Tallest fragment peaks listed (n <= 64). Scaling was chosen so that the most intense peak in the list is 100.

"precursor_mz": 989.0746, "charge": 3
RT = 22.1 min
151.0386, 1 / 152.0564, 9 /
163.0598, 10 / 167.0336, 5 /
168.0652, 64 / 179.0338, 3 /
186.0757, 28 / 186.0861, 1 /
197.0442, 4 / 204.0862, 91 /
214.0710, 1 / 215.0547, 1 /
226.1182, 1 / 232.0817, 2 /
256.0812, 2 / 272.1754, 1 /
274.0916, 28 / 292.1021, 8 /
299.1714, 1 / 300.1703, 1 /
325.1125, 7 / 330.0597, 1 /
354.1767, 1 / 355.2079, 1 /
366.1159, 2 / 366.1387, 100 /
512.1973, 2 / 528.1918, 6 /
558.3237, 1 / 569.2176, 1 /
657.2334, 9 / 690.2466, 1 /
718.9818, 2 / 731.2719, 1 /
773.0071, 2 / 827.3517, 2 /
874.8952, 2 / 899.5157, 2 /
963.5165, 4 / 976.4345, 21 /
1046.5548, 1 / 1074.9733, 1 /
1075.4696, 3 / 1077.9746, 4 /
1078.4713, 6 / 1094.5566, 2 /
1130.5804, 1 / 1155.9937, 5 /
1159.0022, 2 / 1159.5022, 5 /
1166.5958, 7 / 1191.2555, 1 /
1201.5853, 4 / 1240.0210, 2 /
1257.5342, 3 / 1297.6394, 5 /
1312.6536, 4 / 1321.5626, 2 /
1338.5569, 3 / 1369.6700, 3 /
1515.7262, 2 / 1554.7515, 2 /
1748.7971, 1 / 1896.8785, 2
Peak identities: none
Likeliest peptide: not identified

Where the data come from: enzyme=trypsin. The peptide ions were fragmented by HCD.